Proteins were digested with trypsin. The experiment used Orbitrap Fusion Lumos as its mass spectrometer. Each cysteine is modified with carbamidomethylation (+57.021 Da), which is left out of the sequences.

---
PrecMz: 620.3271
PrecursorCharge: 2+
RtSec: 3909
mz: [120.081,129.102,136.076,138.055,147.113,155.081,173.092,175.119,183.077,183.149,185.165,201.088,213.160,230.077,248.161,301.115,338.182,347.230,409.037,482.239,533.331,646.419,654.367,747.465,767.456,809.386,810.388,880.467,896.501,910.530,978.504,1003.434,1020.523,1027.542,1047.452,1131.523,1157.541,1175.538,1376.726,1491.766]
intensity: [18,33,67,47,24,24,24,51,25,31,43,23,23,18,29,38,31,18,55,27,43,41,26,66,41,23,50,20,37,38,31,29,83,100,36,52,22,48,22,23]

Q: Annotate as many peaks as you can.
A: immonium Y at 136.08 | y7 at 747.47 | y5 at 533.33 | y6 at 646.42 | y8 at 910.53 | y1-18 at 129.10 | y2 at 248.16 | b2-18 at 183.08 | a2 at 173.09 | y1 at 147.11 | b2 at 201.09 | y3 at 347.23

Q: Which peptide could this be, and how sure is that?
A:
- EAEYTLSVVTK - 99%
Further peaks fit a co-eluting peptide: LVMELQTLHR [z=2] - y1 at 175.12 | b2 at 213.16 | y5 at 654.37 | y6 at 767.46 | y7 at 896.50 | y8 at 1027.54